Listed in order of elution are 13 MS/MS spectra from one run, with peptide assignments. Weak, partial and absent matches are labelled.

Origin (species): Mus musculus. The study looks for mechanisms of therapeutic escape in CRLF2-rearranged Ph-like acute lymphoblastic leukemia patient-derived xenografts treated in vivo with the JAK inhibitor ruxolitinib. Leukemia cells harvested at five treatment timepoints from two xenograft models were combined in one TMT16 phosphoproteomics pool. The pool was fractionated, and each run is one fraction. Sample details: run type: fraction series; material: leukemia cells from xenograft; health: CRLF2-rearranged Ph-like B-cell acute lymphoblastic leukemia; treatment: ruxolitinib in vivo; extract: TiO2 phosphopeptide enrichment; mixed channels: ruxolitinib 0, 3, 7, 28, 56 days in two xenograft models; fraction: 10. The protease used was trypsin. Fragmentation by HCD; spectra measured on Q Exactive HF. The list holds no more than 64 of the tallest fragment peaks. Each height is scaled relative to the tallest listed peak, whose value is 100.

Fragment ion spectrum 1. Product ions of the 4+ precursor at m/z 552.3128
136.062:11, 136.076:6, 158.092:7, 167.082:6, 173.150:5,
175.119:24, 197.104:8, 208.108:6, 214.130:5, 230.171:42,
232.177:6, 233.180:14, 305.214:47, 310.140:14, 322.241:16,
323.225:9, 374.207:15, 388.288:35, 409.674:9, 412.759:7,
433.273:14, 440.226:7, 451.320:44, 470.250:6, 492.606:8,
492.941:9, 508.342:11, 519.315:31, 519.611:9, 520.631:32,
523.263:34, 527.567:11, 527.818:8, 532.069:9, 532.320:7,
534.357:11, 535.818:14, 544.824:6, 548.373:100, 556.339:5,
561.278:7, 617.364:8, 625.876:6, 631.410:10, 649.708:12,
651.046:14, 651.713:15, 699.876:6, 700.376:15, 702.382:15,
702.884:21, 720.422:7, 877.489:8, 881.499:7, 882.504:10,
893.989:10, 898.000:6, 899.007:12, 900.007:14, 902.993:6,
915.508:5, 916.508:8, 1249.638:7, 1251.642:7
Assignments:
* 451.320 = y1
* 548.373 = y2
* 433.273 = b1
* 519.315 = b4 2+
* 625.876 = b6 2+
* 631.410 = y3-H3PO4
* 535.818 = y7-H3PO4 2+
* 617.364 = b6-NH3 2+
* 527.567 = prec-H3PO4 4+
* 440.226 = int. GRPE
* 305.214 = whole tag
* 527.818 = prec-H3PO4 4+ iso1
Possible identities:
#1 (+304.21)-QK(+304.21)GDGRPET(+79.97)PK(+304.21) as its M+1 isotope (99%)
Formula: C74[13C]21H161N20[15N]6O30P
Monoisotopic mass: 2204.2136 Da
Cleavages seen: 5 of 10
Protein match: Nipped-B-like protein (Nipbl, Q6KCD5)
Measured neutral mass: 2205.222 Da (M+1 peak)
Residues the ladder does not order: K2-D4, G5-R6, P7-T9

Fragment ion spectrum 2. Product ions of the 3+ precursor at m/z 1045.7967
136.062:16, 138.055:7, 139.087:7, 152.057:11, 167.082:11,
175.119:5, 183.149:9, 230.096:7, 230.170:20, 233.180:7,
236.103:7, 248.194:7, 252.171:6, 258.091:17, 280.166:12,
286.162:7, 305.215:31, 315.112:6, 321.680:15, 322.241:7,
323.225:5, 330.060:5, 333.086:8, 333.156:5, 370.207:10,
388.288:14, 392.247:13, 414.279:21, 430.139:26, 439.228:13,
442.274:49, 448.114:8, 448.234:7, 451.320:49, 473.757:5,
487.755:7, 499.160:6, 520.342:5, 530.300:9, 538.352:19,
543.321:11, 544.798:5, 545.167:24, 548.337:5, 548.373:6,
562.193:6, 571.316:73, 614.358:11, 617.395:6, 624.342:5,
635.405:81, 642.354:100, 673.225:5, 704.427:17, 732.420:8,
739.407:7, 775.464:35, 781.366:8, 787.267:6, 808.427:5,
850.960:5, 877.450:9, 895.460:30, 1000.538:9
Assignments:
* 451.320 = y1
* 538.352 = y2
* 635.405 = y3
* 442.274 = b1
* 571.316 = b2
* 286.162 = b2 2+
* 642.354 = b3
* 321.680 = b3 2+
* 739.407 = b4
* 370.207 = b4 2+
* 520.342 = y2-H2O
* 617.395 = y3-H2O
* 704.427 = y4-H3PO4
* 775.464 = y5-H3PO4
* 781.366 = y12-H3PO4 2+
* 624.342 = b3-H2O
* 808.427 = b5-H2O
* 895.460 = b6-H3PO4
* 448.234 = b6-H3PO4 2+
* 414.279 = a1
* 543.321 = a2
* 614.358 = a3
* 230.096 = int. PC(+57.02)-CO
* 258.091 = int. PC(+57.02)
* 315.112 = int. PC(+57.02)G
* 333.086 = int. C(+57.02)GD
* 430.139 = int. PC(+57.02)GD
* 448.114 = int. C(+57.02)GDD
* 545.167 = int. PC(+57.02)GDD
* 673.225 = int. PC(+57.02)GDDQ
* 305.215 = whole tag
Possible identities:
#1 (+304.21)-HEAPSS(+79.97)PLSGQPC(+57.02)GDDQNAS(+79.97)PSK(+304.21) as its M+1 isotope (60%)
#2 (+304.21)-HEAPSS(+79.97)PLSGQPC(+57.02)GDDQN(+0.98)AS(+79.97)PSK(+304.21) (15%)
#3 (+304.21)-HEAPS(+79.97)SPLSGQPC(+57.02)GDDQNAS(+79.97)PSK(+304.21) as its M+1 isotope (10%)
#4 (+304.21)-HEAPSS(+79.97)PLSGQ(+0.98)PC(+57.02)GDDQNAS(+79.97)PSK(+304.21) (5%)
Protein match: Nuclear receptor corepressor 1 (Ncor1, Q60974)
Measured neutral mass: 3134.368 Da (M+1 peak)

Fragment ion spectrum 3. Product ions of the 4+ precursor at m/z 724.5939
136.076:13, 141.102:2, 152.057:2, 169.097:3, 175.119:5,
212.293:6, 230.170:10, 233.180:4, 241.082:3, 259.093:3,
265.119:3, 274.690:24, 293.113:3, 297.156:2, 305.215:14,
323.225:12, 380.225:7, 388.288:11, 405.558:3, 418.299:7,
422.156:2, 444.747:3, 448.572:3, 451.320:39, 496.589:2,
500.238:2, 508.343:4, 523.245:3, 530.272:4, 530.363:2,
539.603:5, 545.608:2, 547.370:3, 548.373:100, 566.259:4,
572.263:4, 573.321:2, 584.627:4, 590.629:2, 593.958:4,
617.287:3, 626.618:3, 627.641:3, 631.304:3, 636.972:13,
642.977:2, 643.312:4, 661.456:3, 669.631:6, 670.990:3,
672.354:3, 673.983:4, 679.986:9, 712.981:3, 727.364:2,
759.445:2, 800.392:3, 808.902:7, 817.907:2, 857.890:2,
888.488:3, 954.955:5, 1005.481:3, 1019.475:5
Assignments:
* 451.320 = y1
* 548.373 = y2
* 274.690 = y2 2+
* 661.456 = y3
* 954.955 = y13 2+
* 636.972 = y13 3+
* 1019.475 = y14 2+
* 679.986 = y14 3+
* 530.363 = y2-H2O
* 759.445 = b5-H3PO4
* 380.225 = b5-H3PO4 2+
* 888.488 = b6-H3PO4
* 444.747 = b6-H3PO4 2+
* 573.321 = b8-H3PO4 2+
* 857.890 = b13-H3PO4 2+
* 241.082 = int. EE-H2O
* 259.093 = int. EE
* 265.119 = int. EY-CO
* 293.113 = int. EY
* 422.156 = int. EYE
* 136.076 = immonium Y
* 305.215 = whole tag
Possible identities:
#1 (+304.21)-GRTAS(+79.97)ETRS(+79.97)EGSEYEEIPK(+304.21) as its M+1 isotope (20%)
#2 (+304.21)-GRTAS(+79.97)ETRSEGSEY(+79.97)EEIPK(+304.21) as its M+1 isotope (20%)
#3 (+304.21)-GRTAS(+79.97)ETRSEGS(+79.97)EYEEIPK(+304.21) as its M+1 isotope (15%)
#4 (+304.21)-GRT(+79.97)ASETRS(+79.97)EGSEYEEIPK(+304.21) as its M+1 isotope (10%)
Localization is not certain.
Measured neutral mass: 2894.346 Da (M+1 peak)

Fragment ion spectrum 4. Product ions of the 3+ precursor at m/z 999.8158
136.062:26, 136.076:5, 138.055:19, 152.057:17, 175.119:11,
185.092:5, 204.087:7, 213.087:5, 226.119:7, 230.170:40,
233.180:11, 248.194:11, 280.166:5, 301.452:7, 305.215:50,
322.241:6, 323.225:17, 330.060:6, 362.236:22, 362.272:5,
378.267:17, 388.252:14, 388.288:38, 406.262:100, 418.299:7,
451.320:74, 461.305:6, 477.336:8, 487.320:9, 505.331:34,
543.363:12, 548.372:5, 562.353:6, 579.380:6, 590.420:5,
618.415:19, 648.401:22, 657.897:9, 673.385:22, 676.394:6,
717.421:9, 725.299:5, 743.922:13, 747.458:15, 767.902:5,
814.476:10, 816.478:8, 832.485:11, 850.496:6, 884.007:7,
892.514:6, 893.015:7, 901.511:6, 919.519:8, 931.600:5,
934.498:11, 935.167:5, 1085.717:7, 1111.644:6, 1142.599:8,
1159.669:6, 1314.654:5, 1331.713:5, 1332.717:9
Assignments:
* 451.320 = y1
* 1085.717 = y4
* 543.363 = y4 2+
* 657.897 = y6 2+
* 743.922 = y8 2+
* 406.262 = b1
* 505.331 = b2
* 618.415 = b3
* 747.458 = b4
* 487.320 = b2-H2O
* 816.478 = b5-H3PO4
* 378.267 = a1
* 477.336 = a2
* 590.420 = a3
* 305.215 = whole tag
Possible identities:
#1 (+304.21)-TVLES(+79.97)GGET(+79.97)GDGDNDTTK(+304.21)K(+304.21) as its M+1 isotope (99%)
Formula: C100[13C]21H203N25[15N]6O51P2
Monoisotopic mass: 2995.4246 Da
Cleavages seen: 8 of 18
Protein match: H/ACA ribonucleoprotein complex subunit DKC1 (Dkc1, Q9ESX5)
Measured neutral mass: 2996.426 Da (M+1 peak)
Residues the ladder does not order: S5-D11, G12-D13, N14-D15, T16-K18

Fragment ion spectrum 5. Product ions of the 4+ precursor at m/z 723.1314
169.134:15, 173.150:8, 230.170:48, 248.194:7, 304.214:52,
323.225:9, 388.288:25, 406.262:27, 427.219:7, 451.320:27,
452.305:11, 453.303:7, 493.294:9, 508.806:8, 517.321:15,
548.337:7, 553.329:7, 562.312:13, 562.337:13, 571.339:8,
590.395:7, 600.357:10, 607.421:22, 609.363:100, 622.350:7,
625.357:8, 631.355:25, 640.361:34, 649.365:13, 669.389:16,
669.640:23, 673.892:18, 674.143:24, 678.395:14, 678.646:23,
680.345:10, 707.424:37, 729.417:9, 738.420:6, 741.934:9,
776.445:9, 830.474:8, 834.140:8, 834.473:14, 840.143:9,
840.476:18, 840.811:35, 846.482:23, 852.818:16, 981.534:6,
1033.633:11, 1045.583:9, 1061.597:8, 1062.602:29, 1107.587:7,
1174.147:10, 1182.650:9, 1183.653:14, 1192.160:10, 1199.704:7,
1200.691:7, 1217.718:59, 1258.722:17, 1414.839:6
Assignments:
* 451.320 = y1
* 607.421 = y2
* 304.214 = y2 2+
* 1033.633 = y6
* 517.321 = y6 2+
* 1217.718 = y8
* 609.363 = y8 2+
* 707.424 = y10 2+
* 406.262 = b1
* 493.294 = b2
* 590.395 = y2-NH3
* 508.806 = y6-NH3 2+
* 1199.704 = y8-H2O
* 1200.691 = y8-NH3
* 600.357 = y8-H2O 2+
* 741.934 = y11-H3PO4 2+
* 562.312 = b3-H3PO4
* 562.337 = b5-H3PO4 2+
* 427.219 = int. PTLD
Possible identities:
#1 (+304.21)-TSS(+79.97)K(+304.21)ESS(+79.97)PVPSPTLDRK(+304.21) as its M+1 isotope (55%)
#2 (+304.21)-TSSK(+304.21)ES(+79.97)S(+79.97)PVPSPTLDRK(+304.21) as its M+1 isotope (40%)
Localization is not certain.
Protein match: Spectrin beta chain, non-erythrocytic 1 (Sptbn1, Q62261)
Measured neutral mass: 2888.496 Da (M+1 peak)

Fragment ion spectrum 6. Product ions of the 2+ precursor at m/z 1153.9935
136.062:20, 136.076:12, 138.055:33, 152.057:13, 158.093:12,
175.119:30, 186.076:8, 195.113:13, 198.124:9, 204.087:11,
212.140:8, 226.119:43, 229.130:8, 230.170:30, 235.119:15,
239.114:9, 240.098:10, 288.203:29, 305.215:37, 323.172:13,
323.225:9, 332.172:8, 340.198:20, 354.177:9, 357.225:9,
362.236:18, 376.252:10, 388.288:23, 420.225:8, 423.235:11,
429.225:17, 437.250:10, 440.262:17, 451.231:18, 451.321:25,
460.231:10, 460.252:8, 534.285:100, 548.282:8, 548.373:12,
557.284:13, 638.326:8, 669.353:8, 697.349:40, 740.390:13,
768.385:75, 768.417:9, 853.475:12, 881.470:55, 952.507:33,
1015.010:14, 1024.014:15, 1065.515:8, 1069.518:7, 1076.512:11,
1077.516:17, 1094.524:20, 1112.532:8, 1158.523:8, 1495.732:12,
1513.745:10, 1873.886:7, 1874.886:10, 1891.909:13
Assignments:
* 175.119 = y1
* 288.203 = y2
* 362.236 = b1
* 534.285 = b3
* 697.349 = b4
* 768.385 = b5
* 881.470 = b6
* 952.507 = b7
* 158.093 = y1-NH3
* 357.225 = y3-H3PO4
* 669.353 = a4
* 740.390 = a5
* 853.475 = a6
* 226.119 = int. APG
* 136.076 = immonium Y
* 305.215 = whole tag
Possible identities:
#1 (+304.21)-GGDYALAPGS(+79.97)QSSEM(+15.99)S(+79.97)LR as its M+1 isotope (40%)
#2 (+304.21)-GGDYALAPGSQSS(+79.97)EM(+15.99)S(+79.97)LR as its M+1 isotope (25%)
#3 (+304.21)-GGDYALAPGSQS(+79.97)SEM(+15.99)S(+79.97)LR as its M+1 isotope (20%)
Localization is not certain.
Measured neutral mass: 2305.972 Da (M+1 peak)

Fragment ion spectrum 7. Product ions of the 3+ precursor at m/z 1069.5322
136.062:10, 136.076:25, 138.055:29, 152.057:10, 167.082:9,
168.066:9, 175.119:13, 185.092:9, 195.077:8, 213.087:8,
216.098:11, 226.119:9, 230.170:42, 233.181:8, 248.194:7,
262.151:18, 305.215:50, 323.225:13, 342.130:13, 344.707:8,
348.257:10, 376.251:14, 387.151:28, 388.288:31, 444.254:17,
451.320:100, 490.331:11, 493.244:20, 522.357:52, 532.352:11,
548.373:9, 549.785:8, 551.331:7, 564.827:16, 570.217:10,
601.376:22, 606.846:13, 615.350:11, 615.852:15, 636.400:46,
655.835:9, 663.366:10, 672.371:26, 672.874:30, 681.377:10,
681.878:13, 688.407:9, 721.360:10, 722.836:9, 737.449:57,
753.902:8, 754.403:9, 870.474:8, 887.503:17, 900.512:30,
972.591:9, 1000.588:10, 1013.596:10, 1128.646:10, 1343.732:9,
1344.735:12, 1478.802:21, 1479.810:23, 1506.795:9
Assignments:
* 451.320 = y1
* 522.357 = y2
* 636.400 = y3
* 737.449 = y4
* 900.512 = y5
* 1013.596 = y6
* 376.251 = b1
* 532.352 = b2
* 493.244 = b6 2+
* 549.785 = b7 2+
* 721.360 = b10 2+
* 601.376 = b3-H3PO4
* 688.407 = b4-H3PO4
* 344.707 = b4-H3PO4 2+
* 887.503 = b6-H3PO4
* 444.254 = b6-H3PO4 2+
* 1000.588 = b7-H3PO4
* 1128.646 = b8-H3PO4
* 564.827 = b8-H3PO4 2+
* 615.350 = b9-H3PO4 2+
* 1343.732 = b10-H3PO4
* 672.371 = b10-H3PO4 2+
* 1506.795 = b11-H3PO4
* 753.902 = b11-H3PO4 2+
* 348.257 = a1
* 167.082 = int. PS-H2O
* 185.092 = int. PS
* 216.098 = int. TN
* 387.151 = int. PSSD
* 136.076 = immonium Y
* 305.215 = whole tag
* 615.852 = b9-H3PO4 2+ iso1
* 672.874 = b10-H3PO4 2+ iso1
* 754.403 = b11-H3PO4 2+ iso1
* 1344.735 = b10-H3PO4 iso1
Possible identities:
#1 (+304.21)-ARS(+79.97)SAQLQTNYPSSDNSLYTNAK(+304.21) as its M+2 isotope (65%)
#2 (+304.21)-ARSS(+79.97)AQLQTNYPSSDNSLYTNAK(+304.21) as its M+2 isotope (20%)
#3 (+304.21)-ARSS(+79.97)AQLQTNYPSSDN(+0.98)SLYTNAK(+304.21) as its M+1 isotope (10%)
Protein match: Protein max (Max, P28574)
Measured neutral mass: 3205.575 Da (M+2 peak)

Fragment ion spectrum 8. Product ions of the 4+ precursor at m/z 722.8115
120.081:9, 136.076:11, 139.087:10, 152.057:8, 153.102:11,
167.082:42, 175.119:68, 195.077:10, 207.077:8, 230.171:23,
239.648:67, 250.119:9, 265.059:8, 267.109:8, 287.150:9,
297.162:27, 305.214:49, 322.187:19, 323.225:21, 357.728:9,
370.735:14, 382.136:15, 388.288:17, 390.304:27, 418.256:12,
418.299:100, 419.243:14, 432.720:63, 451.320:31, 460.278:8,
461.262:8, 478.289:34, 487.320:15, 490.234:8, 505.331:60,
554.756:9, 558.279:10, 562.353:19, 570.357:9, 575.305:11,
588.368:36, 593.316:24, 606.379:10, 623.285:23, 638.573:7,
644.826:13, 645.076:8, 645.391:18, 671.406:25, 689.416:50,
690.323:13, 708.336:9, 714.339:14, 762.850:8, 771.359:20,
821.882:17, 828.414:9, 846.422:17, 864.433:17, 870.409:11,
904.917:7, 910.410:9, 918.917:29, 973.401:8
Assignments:
* 175.119 = y1
* 478.289 = y3
* 239.648 = y3 2+
* 593.316 = y4
* 297.162 = y4 2+
* 864.433 = y7
* 432.720 = y7 2+
* 490.234 = y8 2+
* 554.756 = y9 2+
* 623.285 = y10 2+
* 418.299 = b1
* 505.331 = b2
* 606.379 = b3
* 460.278 = y3-H2O
* 461.262 = y3-NH3
* 575.305 = y4-H2O
* 846.422 = y7-H2O
* 714.339 = y12-H3PO4 2+
* 771.359 = y13-H3PO4 2+
* 821.882 = y14-H3PO4 2+
* 870.409 = y15-H3PO4 2+
* 487.320 = b2-H2O
* 588.368 = b3-H2O
* 689.416 = b4-H3PO4
* 390.304 = a1
* 265.059 = int. PS(+79.97)
* 267.109 = int. HE
* 382.136 = int. HED
* 120.081 = immonium F
* 305.214 = whole tag
Possible identities:
#1 (+304.21)-LSTT(+79.97)PS(+79.97)PTNS(+79.97)LHEDGVDDFRR (95%)
Formula: C106[13C]7H182N31[15N]2O49P3
Monoisotopic mass: 2887.2153 Da
Cleavages seen: 10 of 20
Protein match: TOX high mobility group box family member 4 (Tox4, Q8BU11)
Measured neutral mass: 2887.217 Da
Residues the ladder does not order: T4-L11, G15-D17, F19-R20

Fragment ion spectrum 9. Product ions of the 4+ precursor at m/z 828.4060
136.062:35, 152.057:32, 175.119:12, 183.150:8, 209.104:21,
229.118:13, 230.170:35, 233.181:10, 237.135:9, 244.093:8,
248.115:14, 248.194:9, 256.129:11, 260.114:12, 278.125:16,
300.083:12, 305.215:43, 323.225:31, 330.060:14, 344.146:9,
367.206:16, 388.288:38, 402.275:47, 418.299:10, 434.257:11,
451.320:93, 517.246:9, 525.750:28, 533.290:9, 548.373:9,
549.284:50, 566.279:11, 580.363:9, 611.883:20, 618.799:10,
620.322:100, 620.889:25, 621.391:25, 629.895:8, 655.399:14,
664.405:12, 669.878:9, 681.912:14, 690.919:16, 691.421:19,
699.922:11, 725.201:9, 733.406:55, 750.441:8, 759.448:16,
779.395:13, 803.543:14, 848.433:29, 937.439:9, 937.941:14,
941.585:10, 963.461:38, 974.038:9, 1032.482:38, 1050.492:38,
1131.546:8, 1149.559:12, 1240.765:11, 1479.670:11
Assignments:
* 451.320 = y1
* 803.543 = y4
* 402.275 = y4 2+
* 669.878 = y9 2+
* 434.257 = b1
* 549.284 = b2
* 620.322 = b3
* 733.406 = b4
* 848.433 = b5
* 963.461 = b6
* 1050.492 = b7
* 1149.559 = b8
* 1240.765 = y9-H3PO4
* 620.889 = y9-H3PO4 2+
* 664.405 = y10-H3PO4 2+
* 699.922 = y11-H3PO4 2+
* 1032.482 = b7-H2O
* 1131.546 = b8-H2O
* 1479.670 = b12-H3PO4
* 937.439 = b16-H3PO4 2+
* 209.104 = int. HA
* 229.118 = int. LD
* 237.135 = int. VH
* 256.129 = int. ASP
* 344.146 = int. LDD
* 305.215 = whole tag
* 621.391 = y9-H3PO4 2+ iso1
* 937.941 = b16-H3PO4 2+ iso1
Possible identities:
#1 (+304.21)-EDALDDSVSSS(+79.97)SVHASPLASS(+79.97)PVRK(+304.21) as its M+1 isotope (25%)
#2 (+304.21)-EDALDDSVSSSS(+79.97)VHASPLASS(+79.97)PVRK(+304.21) as its M+1 isotope (25%)
#3 (+304.21)-EDALDDSVSS(+79.97)SSVHASPLASS(+79.97)PVRK(+304.21) as its M+1 isotope (20%)
#4 (+304.21)-EDALDDSVSSS(+79.97)SVHASPLAS(+79.97)SPVRK(+304.21) as its M+1 isotope (5%)
Localization is not certain.
Measured neutral mass: 3309.595 Da (M+1 peak)

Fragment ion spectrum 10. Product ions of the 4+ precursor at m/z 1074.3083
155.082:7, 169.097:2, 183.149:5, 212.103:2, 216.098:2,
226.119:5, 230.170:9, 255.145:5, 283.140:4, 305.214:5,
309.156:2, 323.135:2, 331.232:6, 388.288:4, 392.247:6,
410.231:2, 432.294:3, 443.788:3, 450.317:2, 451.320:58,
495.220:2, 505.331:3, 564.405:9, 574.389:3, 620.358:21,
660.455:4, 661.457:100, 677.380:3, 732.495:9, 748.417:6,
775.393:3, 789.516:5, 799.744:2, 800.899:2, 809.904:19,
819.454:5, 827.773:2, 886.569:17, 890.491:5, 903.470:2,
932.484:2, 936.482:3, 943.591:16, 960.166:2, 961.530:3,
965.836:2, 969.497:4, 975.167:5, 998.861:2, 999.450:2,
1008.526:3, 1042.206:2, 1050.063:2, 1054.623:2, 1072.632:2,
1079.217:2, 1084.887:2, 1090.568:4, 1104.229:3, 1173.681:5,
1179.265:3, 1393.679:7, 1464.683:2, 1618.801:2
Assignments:
* 451.320 = y1
* 564.405 = y2
* 661.457 = y3
* 331.232 = y3 2+
* 732.495 = y4
* 789.516 = y5
* 886.569 = y6
* 443.788 = y6 2+
* 943.591 = y7
* 1072.632 = y8
* 1173.681 = y9
* 392.247 = b1
* 505.331 = b2
* 620.358 = b3
* 677.380 = b4
* 748.417 = b5
* 819.454 = b6
* 890.491 = b7
* 961.530 = b8
* 1090.568 = b9
* 1393.679 = b12
* 775.393 = b13 2+
* 1054.623 = y8-H2O
* 1618.801 = b14-H3PO4
* 809.904 = b14-H3PO4 2+
* 936.482 = b16-H3PO4 2+
* 155.082 = int. GP
* 169.097 = int. AP
* 212.103 = int. GPG
* 216.098 = int. QS
* 226.119 = int. PGA
* 283.140 = int. GPGA
* 305.214 = whole tag
Possible identities:
#1 (+304.21)-SLDGAAAAESTDRS(+79.97)PRPTSAPAIAQSQVTEGPGAPIK(+304.21) as its M+1 isotope (98%)
Formula: C167[13C]14H301N48[15N]4O65P
Monoisotopic mass: 4292.1935 Da
Cleavages seen: 20 of 36
Protein match: Protein 4.1 (Epb41, P48193)
Measured neutral mass: 4293.204 Da (M+1 peak)
Residues the ladder does not order: S10-D12, S14-V28

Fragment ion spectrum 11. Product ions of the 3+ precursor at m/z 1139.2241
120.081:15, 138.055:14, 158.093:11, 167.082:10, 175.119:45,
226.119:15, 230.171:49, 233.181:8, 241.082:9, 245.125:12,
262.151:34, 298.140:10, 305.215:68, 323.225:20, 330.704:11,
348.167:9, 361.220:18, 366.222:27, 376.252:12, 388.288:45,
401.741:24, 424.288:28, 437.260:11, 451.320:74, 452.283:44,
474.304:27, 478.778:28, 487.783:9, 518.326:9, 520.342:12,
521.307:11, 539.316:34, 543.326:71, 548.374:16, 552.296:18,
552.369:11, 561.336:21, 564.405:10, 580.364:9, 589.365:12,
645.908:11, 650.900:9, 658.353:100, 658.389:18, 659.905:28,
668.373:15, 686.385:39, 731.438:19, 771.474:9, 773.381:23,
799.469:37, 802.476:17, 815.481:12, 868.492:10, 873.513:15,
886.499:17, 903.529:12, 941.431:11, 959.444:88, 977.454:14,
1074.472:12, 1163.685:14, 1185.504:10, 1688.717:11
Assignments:
* 175.119 = y1
* 262.151 = y2
* 361.220 = y3
* 474.304 = y4
* 452.283 = b1
* 539.316 = b2
* 686.385 = b3
* 799.469 = b4
* 886.499 = b5
* 659.905 = b6 2+
* 815.481 = b9 2+
* 158.093 = y1-NH3
* 245.125 = y2-NH3
* 543.326 = y5-H3PO4
* 658.353 = y6-H3PO4
* 773.381 = y7-H3PO4
* 959.444 = y9-H3PO4
* 1074.472 = y10-H3PO4
* 521.307 = b2-H2O
* 668.373 = b3-H2O
* 868.492 = b5-H2O
* 650.900 = b6-H2O 2+
* 424.288 = a1
* 658.389 = a3
* 771.474 = a4
* 520.342 = int. SK(+304.21)
* 120.081 = immonium F
* 305.215 = whole tag
Possible identities:
#1 (+304.21)-FSFLSK(+304.21)PVDENNQQDGEDDS(+79.97)LVSR as its M+1 isotope (85%)
#2 (+304.21)-FSFLSK(+304.21)PVDEN(+0.98)NQQDGEDDS(+79.97)LVSR (5%)
The extra dalton could be deamidation or an isotope peak.
Formula: C131[13C]14H227N34[15N]4O54P
Monoisotopic mass: 3413.6274 Da
Cleavages seen: 11 of 23
Protein match: Nuclear pore complex protein Nup98-Nup96 (Nup98, Q6PFD9)
Measured neutral mass: 3414.650 Da (M+1 peak)
Residues the ladder does not order: P7-D9, E10-S20

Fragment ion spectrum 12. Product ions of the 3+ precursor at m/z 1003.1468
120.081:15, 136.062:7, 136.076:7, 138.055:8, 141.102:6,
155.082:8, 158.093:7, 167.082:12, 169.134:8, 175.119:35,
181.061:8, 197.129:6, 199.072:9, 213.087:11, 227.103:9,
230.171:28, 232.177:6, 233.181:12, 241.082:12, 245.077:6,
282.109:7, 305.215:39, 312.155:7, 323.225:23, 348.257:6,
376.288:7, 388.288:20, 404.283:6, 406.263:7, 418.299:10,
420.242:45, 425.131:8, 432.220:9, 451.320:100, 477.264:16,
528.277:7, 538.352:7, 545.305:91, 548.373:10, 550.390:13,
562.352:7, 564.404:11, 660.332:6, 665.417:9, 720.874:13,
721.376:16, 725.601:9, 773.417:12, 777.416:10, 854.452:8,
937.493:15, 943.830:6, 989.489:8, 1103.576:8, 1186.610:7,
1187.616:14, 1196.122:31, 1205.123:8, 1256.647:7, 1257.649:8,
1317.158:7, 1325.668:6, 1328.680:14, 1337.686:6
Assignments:
* 175.119 = y1
* 432.220 = y4
* 545.305 = y5
* 660.332 = y6
* 773.417 = y7
* 989.489 = y9
* 420.242 = b1
* 477.264 = b2
* 158.093 = y1-NH3
* 528.277 = y5-NH3
* 1256.647 = y12-H3PO4
* 720.874 = b12-H3PO4 2+
* 777.416 = b13-H3PO4 2+
* 305.215 = whole tag
* 721.376 = b12-H3PO4 2+ iso1
* 1257.649 = y12-H3PO4 iso1
Possible identities:
#1 (+304.21)-DGPPS(+79.97)ALGSRESLAT(+79.97)LSELDLGAER as its M+2 isotope (60%)
#2 (+304.21)-DGPPSALGSRES(+79.97)LAT(+79.97)LSELDLGAER as its M+2 isotope (10%)
#3 (+304.21)-DGPPSALGS(+79.97)RESLAT(+79.97)LSELDLGAER as its M+2 isotope (10%)
#4 (+304.21)-DGPPS(+79.97)ALGSRESLATLS(+79.97)ELDLGAER as its M+2 isotope (5%)
Localization is not certain.
Protein match: RAS protein activator like-3 (Rasal3, Q8C2K5)
Measured neutral mass: 3006.419 Da (M+2 peak)

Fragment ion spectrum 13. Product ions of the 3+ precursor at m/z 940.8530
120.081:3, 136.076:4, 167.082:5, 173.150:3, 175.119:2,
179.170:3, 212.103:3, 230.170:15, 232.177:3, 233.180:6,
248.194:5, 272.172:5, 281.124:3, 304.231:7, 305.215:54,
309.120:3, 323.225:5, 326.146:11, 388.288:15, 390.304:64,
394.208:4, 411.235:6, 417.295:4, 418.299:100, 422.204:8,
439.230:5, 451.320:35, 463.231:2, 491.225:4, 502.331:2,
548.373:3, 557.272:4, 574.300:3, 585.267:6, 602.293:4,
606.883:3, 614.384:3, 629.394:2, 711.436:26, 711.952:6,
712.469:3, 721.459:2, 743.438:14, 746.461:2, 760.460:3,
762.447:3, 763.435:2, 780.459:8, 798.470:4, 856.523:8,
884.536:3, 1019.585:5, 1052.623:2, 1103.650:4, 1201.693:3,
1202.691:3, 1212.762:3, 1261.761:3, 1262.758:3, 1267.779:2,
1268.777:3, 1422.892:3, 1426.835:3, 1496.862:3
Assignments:
* 451.320 = y1
* 614.384 = y2
* 711.436 = y3
* 418.299 = b1
* 629.394 = b4
* 743.438 = b5
* 856.523 = b6
* 1019.585 = b7
* 780.459 = y4-H3PO4
* 1212.762 = y5-H3PO4
* 606.883 = y5-H3PO4 2+
* 1422.892 = y7-H3PO4
* 711.952 = y7-H3PO4 2+
* 1201.693 = b9-H3PO4
* 390.304 = a1
* 212.103 = int. PGG
* 326.146 = int. PGGN
* 439.230 = int. PGGNI
* 491.225 = int. IS(+79.97)PL
* 602.293 = int. PGGNIY
* 136.076 = immonium Y
* 305.215 = whole tag
* 1202.691 = b9-H3PO4 iso1
Possible identities:
#1 (+304.21)-IPGGNIYIS(+79.97)PLK(+304.21)S(+79.97)PYK(+304.21) as its M+1 isotope (95%)
Formula: C107[13C]21H208N22[15N]6O37P2
Monoisotopic mass: 2818.5257 Da
Cleavages seen: 8 of 15
Protein match: Retinoblastoma-associated protein (Rb1, P13405)
Measured neutral mass: 2819.537 Da (M+1 peak)
Residues the ladder does not order: P2-G4, I8-S13